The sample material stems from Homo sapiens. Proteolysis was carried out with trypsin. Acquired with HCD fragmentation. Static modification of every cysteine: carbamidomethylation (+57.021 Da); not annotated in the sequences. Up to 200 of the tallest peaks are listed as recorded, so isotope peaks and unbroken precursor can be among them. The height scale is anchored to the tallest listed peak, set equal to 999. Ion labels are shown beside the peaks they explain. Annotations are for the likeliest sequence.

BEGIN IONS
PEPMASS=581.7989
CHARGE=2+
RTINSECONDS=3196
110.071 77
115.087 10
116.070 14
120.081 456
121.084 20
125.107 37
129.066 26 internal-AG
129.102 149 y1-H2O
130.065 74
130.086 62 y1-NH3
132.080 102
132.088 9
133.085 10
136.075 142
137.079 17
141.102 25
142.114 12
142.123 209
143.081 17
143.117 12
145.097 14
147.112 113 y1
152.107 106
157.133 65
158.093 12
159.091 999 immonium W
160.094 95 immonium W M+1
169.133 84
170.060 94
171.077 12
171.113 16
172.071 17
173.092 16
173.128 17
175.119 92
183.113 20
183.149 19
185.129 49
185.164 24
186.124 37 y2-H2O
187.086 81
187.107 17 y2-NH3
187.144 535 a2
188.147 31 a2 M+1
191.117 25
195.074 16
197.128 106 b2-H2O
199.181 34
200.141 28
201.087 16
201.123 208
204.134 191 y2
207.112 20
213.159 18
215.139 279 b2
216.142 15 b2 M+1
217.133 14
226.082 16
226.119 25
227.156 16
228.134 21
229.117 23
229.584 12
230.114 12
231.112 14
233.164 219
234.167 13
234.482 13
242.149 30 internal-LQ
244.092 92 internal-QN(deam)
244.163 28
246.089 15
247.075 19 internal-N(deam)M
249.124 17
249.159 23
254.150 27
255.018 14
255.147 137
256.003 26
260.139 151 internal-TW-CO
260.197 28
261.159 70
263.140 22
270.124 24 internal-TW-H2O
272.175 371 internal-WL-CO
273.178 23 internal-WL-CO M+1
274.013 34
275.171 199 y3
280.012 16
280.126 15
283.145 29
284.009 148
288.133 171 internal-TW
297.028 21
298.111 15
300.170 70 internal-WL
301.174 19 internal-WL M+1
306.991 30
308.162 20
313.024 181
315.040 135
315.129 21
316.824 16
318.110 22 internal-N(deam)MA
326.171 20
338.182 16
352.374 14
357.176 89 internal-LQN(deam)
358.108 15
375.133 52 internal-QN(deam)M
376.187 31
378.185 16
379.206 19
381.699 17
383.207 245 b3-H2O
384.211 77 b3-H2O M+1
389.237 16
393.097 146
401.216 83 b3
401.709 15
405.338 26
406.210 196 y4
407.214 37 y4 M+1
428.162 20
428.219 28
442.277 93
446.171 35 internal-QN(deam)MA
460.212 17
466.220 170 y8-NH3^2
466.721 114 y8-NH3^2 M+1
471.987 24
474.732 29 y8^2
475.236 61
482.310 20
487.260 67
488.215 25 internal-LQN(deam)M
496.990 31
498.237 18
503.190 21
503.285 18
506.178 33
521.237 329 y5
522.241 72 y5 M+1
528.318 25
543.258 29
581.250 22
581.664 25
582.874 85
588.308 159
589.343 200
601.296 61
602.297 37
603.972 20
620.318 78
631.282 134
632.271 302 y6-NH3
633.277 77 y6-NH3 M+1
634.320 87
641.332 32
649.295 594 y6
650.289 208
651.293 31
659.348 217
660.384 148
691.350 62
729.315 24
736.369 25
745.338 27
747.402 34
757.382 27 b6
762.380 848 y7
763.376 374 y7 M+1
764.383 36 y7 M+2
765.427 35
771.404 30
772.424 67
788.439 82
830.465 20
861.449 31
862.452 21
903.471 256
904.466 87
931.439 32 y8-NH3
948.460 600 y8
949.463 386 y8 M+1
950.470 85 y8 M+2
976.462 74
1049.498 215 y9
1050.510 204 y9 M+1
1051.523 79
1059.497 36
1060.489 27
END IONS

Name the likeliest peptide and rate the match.
LTWLQN(deam)MAGK
Match confidence: almost certain